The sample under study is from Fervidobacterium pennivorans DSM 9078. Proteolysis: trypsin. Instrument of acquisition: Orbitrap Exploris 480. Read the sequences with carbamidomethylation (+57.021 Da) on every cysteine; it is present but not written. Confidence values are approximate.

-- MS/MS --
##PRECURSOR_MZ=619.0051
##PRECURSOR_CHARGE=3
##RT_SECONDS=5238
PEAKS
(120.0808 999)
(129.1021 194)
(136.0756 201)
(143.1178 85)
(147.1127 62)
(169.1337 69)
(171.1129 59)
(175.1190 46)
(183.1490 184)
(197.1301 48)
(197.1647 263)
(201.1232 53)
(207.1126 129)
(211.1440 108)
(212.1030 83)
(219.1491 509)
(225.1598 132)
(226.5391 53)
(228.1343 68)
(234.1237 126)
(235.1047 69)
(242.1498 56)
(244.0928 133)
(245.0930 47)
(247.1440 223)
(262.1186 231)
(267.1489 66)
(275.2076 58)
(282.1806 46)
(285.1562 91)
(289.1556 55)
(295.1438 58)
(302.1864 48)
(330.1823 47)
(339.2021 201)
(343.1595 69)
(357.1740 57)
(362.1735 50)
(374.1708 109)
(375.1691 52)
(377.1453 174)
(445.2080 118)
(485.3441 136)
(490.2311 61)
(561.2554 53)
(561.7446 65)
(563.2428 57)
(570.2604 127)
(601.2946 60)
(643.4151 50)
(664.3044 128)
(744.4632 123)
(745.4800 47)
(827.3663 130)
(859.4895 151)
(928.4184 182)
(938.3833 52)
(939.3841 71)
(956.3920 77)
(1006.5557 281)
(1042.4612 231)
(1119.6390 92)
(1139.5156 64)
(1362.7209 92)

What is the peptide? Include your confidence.
VFFVDQIFDTGTPIKK (99%)

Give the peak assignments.
120.0808 -> immonium F; 129.1021 -> y1-H2O; 147.1127 -> y1; 219.1491 -> a2; 247.1440 -> b2; 275.2076 -> y2; 343.1595 -> int. VDQ; 357.1740 -> int. DQI; 362.1735 -> int. FVD; 485.3441 -> y4; 490.2311 -> int. FVDQ; 643.4151 -> y6; 744.4632 -> y7; 859.4895 -> y8; 1006.5557 -> y9; 1119.6390 -> y10; 1362.7209 -> y12

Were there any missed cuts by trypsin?
1, on the C-terminal side of K15.

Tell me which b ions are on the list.
b2.

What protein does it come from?
Deacetylase, histone deacetylase/acetoin utilization protein (Ferpe_0993, H9UC59), residues 91 to 106.